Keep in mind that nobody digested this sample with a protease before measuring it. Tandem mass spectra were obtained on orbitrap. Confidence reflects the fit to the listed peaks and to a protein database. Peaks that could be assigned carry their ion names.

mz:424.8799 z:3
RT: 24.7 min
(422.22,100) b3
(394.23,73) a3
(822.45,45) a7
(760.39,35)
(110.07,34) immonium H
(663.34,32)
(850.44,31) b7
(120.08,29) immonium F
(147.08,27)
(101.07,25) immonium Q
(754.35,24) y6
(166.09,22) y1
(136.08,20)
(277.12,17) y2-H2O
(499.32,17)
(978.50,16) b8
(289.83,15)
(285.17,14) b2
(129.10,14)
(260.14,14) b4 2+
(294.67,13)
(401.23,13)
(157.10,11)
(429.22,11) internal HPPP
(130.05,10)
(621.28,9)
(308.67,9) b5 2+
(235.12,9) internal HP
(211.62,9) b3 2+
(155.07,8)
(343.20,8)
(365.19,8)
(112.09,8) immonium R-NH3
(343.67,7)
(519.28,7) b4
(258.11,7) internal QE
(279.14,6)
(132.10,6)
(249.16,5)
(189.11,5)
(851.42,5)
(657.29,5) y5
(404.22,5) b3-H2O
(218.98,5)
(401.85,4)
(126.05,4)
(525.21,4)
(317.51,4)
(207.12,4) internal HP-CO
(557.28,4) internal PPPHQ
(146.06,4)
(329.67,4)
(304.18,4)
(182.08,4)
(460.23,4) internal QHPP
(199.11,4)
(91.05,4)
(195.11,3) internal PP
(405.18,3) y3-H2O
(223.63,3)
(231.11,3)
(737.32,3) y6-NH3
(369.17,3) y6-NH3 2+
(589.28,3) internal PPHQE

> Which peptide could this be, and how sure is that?
RQHPPPHQEF - 0.99